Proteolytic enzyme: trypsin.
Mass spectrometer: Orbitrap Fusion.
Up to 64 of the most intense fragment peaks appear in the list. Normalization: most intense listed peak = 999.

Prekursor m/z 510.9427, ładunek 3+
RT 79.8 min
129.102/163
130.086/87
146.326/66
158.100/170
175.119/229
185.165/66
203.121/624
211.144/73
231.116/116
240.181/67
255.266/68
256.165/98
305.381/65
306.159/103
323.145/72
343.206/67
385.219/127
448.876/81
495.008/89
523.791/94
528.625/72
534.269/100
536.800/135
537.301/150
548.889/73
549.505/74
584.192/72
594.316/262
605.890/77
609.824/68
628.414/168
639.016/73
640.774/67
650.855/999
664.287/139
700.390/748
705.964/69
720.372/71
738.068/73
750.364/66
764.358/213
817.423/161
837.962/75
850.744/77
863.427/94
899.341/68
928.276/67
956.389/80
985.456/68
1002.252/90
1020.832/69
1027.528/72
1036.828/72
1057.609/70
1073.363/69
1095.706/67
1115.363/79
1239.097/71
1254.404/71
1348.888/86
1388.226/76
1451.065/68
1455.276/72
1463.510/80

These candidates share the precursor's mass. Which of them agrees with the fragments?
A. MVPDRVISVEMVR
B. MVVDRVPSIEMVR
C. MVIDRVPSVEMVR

C
b and y ion matches: 7 for A, 6 for B and 9 for C.

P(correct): 99%
Fragment matches:
- 175.119: y(1) +R
- 534.269: y(4) +EMV
- 720.372: y(6) +SV
- 817.423: y(7) +P
- 536.800: y(9)++ +RV
- 594.316: y(10)++ +D
- 650.855: y(11)++ +I
- 700.390: y(12)++ +V
- 231.116: b(2) +MV
- 385.219: internal IDR
- 537.301: y(9)++ 13C